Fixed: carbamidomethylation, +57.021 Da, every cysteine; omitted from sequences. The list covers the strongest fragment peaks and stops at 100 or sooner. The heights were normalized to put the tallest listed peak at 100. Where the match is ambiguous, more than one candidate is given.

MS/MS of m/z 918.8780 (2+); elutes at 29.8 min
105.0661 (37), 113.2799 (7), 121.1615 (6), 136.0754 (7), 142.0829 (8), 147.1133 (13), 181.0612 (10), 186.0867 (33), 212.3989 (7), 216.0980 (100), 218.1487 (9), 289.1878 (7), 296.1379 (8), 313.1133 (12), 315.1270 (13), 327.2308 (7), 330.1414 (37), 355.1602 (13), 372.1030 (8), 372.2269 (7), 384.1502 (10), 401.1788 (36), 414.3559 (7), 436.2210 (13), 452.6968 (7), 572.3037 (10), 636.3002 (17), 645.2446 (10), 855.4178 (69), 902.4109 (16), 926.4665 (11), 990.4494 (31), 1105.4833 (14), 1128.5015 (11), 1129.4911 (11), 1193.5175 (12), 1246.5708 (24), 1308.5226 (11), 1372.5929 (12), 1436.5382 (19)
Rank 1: SQNAEDSDAPGEAEM(ox)AAK
Probability correct: 99%
Formula: C71H113N21O34S
Error: -3.5 ppm
Share of listed intensity explained: 65%
Bond coverage: 11 of 17
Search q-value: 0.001
Source protein: Major facilitator superfamily (MFS) profile domain-containing protein (D9Q98_010004, A0A9D4TFT6)
Protein positions: 49-66
Organism: Chlorella vulgaris
Measured neutral mass: 1835.741 Da
Termini: one end was not made by the enzyme
Annotated peaks:
147.1133 y1
218.1487 y2
289.1878 y3
436.2210 y4
636.3002 y6
990.4494 y10
1105.4833 y11
216.0980 b2
330.1414 b3
401.1788 b4
645.2446 b6
372.2269 y4-CH4SO
572.3037 y6-CH4SO
855.4178 y9-CH4SO
1372.5929 y14-CH4SO
313.1133 b3-NH3
384.1502 b4-NH3
186.0867 int(NA)
355.1602 int(APGE)

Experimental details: The sample comes from Chlorella vulgaris. Pellets bead-homogenised in TRIS/NaCl/TCEP buffer with CHAPS rinse; acetone precipitation, TCEP reduction, iodoacetamide alkylation, trypsin digestion, C18 stage-tip desalting; nano-LC reversed-phase C18 245 min gradient on Q Exactive, DDA Top10 HCD, label-free. Sample conditions: material: whole cells; treatment: spark discharge; extract: pellet; time: directly processed. Proteins were digested with trypsin. Which instrument and fragmentation? Q Exactive and HCD.